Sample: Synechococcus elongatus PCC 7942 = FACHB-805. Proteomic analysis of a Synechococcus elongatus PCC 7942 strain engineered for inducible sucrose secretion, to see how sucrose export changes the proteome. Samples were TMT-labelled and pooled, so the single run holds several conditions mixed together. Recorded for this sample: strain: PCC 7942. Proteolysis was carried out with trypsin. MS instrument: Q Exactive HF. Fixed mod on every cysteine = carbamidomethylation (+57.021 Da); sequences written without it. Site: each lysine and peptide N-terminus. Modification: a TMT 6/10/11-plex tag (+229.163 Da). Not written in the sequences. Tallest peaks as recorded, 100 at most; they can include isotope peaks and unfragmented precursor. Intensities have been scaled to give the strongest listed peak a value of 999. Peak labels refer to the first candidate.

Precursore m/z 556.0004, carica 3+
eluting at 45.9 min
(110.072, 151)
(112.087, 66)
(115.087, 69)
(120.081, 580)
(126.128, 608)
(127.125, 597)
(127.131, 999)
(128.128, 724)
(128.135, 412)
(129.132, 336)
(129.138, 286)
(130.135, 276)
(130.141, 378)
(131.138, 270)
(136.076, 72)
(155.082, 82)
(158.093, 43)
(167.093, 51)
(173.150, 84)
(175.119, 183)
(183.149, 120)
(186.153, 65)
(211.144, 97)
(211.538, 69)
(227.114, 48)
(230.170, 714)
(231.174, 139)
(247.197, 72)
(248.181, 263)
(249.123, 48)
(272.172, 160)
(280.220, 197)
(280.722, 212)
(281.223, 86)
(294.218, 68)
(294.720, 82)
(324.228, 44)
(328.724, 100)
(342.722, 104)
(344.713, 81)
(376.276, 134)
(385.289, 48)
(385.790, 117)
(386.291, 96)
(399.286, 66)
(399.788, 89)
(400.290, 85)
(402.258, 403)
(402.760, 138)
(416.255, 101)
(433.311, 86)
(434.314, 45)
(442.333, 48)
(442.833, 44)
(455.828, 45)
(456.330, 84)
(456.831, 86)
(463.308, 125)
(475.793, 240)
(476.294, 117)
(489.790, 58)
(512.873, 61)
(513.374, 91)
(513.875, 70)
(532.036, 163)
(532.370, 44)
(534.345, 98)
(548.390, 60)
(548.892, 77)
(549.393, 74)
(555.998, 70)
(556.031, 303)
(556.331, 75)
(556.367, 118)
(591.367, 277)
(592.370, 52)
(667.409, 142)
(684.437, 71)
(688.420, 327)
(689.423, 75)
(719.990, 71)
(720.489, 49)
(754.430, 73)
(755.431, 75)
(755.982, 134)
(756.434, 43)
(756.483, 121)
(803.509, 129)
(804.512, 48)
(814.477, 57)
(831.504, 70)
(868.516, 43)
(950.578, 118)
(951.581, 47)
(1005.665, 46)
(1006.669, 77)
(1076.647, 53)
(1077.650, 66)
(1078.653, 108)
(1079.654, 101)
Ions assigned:
Imm-R-NH3: 112.087
Imm-F: 120.081
reporter: 126.128
reporter: 127.125
reporter: 127.131
reporter: 128.128
reporter: 128.135
reporter: 129.132
reporter: 129.138
reporter: 130.135
reporter: 130.141
reporter: 131.138
intact tag: 230.170
intact tag 13C: 231.174
b4++: 342.722
y5++: 344.713
y1+: 376.276
b5++: 416.255
y2+: 463.308
b6++: 489.790
y3+: 534.345
precursor+++: 555.998
precursor+++ 13C: 556.331
y4+: 591.367
y4+ 13C: 592.370
b4-NH3+: 667.409
b4+: 684.437
y5+: 688.420
y5+ 13C: 689.423
a5+: 803.509
a5+ 13C: 804.512
b5-NH3+: 814.477
b5+: 831.504
Proposed peptide: RIGQFFPGASK
Confidence in the match: 99%
Close rivals: nothing close
Modifications: only the fixed ones
Molecular formula: C72[13C]8H126N18[15N]2O18
Theoretical neutral mass: 1664.9768 Da
Explained intensity: 56%
Cleavages seen: 7 of 10
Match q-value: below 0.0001
Neutral mass: 1664.979 Da